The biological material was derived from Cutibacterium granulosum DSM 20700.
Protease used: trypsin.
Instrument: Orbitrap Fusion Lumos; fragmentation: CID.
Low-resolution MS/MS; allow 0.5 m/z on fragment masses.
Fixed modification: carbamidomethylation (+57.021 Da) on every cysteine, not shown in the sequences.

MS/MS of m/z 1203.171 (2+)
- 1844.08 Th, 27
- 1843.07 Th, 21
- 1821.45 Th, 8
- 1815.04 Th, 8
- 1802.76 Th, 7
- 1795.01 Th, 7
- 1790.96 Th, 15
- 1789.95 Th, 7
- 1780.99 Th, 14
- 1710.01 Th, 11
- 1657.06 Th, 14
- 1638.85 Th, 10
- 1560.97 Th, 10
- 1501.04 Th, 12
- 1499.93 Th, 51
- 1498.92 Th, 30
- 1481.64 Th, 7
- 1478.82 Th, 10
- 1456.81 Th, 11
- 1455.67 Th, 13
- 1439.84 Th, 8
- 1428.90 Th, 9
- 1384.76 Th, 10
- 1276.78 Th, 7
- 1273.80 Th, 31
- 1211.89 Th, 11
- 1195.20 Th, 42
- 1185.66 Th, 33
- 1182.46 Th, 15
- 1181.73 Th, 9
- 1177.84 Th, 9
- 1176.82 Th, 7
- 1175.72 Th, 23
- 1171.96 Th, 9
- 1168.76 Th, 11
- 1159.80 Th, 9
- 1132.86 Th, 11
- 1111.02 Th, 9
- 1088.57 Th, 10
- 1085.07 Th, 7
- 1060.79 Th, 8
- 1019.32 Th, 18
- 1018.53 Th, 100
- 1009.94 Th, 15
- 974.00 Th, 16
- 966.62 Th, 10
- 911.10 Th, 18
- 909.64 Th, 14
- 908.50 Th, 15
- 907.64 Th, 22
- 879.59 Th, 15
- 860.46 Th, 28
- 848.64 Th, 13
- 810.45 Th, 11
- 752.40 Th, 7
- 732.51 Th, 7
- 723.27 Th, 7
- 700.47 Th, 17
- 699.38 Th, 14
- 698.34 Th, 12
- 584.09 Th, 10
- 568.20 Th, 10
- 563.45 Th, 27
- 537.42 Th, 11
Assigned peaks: 563.45 [y5+], 732.51 [y7-NH3+], 848.64 [y8+], 879.59 [a9+], 907.64 [b9+], 908.50 [b9+ 13C], 1018.53 [y20++], 1132.86 [b11+], 1273.80 [y13+], 1428.90 [a15+], 1439.84 [b15-NH3+], 1498.92 [y15+], 1657.06 [b17+], 1815.04 [a19+], 1843.07 [b19+], 1844.08 [b19+ 13C]
Best hit: AGLEPVLARPQPAGVTVGEFIGAR
Confidence in the match: probable
Elemental formula: C108H177N31O31 | Explained intensity: 36% | Backbone bonds with an ion: 6 of 23